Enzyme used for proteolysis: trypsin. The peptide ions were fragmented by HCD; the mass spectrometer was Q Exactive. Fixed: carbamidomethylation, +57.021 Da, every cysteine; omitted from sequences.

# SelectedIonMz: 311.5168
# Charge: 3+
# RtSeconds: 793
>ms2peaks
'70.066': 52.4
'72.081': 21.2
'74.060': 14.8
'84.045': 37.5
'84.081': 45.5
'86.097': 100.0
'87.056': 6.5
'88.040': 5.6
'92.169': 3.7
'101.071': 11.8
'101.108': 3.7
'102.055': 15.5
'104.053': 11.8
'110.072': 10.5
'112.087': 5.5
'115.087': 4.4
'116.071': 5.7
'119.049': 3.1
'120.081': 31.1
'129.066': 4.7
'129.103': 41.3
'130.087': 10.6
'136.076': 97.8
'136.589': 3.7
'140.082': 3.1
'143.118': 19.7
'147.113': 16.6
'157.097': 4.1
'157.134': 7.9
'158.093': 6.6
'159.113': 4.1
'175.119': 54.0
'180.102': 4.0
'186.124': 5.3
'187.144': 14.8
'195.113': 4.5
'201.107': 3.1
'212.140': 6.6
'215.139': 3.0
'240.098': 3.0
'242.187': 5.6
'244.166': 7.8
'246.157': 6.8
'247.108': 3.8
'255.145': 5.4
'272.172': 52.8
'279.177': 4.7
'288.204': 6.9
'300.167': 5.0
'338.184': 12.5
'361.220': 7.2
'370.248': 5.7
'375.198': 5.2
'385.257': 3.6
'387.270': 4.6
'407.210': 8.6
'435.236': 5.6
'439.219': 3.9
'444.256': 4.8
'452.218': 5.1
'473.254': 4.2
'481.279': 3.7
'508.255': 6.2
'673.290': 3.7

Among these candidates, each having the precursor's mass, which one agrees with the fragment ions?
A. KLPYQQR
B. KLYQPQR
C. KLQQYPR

KLQQYPR, listed as C. b and y ion matches: 2 for A, 2 for B and 6 for C.

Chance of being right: 90%
Peak identities: P immonium (70.07), Q-NH3 immonium (84.05), K-NH3 immonium (84.08), L/I immonium (86.10), Q immonium (101.07), a1 (101.11), R-NH3 immonium (112.09), Y immonium (136.08), y2++ (136.59), y1-NH3 (158.09), y1 (175.12), b2 (242.19), y2-NH3 (255.15), y2 (272.17), b3 (370.25), y3 (435.24), b4-NH3 (481.28)